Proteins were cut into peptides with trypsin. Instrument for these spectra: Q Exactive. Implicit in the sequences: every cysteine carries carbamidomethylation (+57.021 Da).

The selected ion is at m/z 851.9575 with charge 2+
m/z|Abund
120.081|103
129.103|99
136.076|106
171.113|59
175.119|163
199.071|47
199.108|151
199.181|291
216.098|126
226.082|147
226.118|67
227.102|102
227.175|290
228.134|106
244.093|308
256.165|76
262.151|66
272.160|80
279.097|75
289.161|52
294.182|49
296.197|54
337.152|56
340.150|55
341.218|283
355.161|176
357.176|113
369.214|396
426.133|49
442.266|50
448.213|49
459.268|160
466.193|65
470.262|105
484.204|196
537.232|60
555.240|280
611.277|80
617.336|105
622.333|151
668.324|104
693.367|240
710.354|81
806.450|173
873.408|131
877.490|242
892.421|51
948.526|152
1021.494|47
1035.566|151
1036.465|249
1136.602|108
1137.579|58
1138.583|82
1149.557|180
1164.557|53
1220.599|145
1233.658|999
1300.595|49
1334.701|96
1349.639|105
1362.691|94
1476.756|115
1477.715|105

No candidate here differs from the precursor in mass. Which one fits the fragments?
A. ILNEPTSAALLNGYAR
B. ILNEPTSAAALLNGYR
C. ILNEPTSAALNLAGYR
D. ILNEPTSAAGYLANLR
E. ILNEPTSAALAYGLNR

E fits best. Counting the matched b and y ions gives 14 for A, 14 for B, 14 for C, 13 for D and 17 for E.

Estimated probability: 99%
Peak labels:
y12: 1233.66
int NE: 244.09
a2: 199.18
b2: 227.18
b3: 341.22
y8: 877.49
y6: 693.37
y7: 806.45
y1: 175.12
y4: 459.27
y9: 948.53
y5: 622.33
int PT: 199.11
y10: 1035.57
int NE-H2O: 226.08
int NE-CO: 216.10
y14: 1476.76
int LNE: 357.18
y11: 1136.60
imm(Y): 136.08
int LN: 228.13
b4: 470.26
y12²⁺: 617.34
int EP: 227.10
y13: 1362.69
int AAL: 256.17
int GL: 171.11
y2: 289.16
a4: 442.27